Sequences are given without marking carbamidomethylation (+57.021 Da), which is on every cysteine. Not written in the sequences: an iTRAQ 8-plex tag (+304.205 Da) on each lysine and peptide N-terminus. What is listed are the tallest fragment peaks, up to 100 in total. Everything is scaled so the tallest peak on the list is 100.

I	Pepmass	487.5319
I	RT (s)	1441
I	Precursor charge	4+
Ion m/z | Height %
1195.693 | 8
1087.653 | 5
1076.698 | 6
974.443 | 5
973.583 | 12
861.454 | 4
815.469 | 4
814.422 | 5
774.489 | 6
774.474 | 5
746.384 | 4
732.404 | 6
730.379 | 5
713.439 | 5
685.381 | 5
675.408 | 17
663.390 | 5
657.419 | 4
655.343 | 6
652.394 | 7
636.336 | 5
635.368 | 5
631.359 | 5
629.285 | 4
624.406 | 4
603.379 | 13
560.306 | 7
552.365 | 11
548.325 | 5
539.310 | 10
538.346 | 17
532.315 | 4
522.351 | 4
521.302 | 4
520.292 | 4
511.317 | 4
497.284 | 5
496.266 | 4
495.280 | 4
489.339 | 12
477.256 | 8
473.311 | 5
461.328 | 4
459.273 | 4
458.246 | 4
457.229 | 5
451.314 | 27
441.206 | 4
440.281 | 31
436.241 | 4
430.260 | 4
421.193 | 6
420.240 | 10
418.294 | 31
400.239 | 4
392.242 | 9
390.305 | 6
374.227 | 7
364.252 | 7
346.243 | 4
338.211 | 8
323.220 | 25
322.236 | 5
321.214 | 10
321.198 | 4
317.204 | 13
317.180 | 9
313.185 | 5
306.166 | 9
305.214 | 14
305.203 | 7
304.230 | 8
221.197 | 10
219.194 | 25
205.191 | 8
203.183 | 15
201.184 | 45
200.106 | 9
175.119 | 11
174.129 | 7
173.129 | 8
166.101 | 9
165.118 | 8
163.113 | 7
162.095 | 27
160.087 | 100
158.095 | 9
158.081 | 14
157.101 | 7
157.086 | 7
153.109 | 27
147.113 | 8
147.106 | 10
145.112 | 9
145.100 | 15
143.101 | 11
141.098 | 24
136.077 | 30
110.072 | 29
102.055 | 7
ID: LANEEIAQVHSK
Confidence in the match: 0.99
Alternative assignments: n/a
Molecular formula: C71[13C]14H143N23[15N]2O26; Precursor neutral mass: 1946.098 Da; Order not fixed by the main ion series: A7-Q8
Peaks accounted for:
451.314: y1
538.346: y2
675.408: y3
338.211: y3^2+
774.474: y4
973.583: y6
418.294: b1
489.339: b2
603.379: b3
861.454: b5
390.305: a1
102.055: imm E
110.072: imm H
305.214: tag ion

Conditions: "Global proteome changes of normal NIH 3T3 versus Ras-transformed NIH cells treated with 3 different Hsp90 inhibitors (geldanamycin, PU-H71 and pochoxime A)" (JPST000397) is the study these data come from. The sample was sourced from Mus musculus. An isogenic pair of normal and Ras-transformed NIH-3T3 mouse fibroblasts was used to test how three chemically different Hsp90 inhibitors (geldanamycin, PU-H71, pochoxime A) change the proteome, and whether transformed cells are more sensitive. Cells were treated at IC25 doses or with DMSO for 24 h, and the eight conditions were multiplexed with iTRAQ 8-plex in three biological experiments, each fractionated before LC-MS/MS. Recorded for this sample: material: cultured fibroblast cells; time: 24 h treatment; medium: DMEM with 10% fetal bovine serum; mixed in run: normal NIH-3T3 and Ras-transformed NIH-3T3 cells treated with vehicle (DMSO), geldanamycin, PU-H71 or pochoxime A. Digestion of the proteins employed trypsin. Instrument of acquisition: TripleTOF 5600.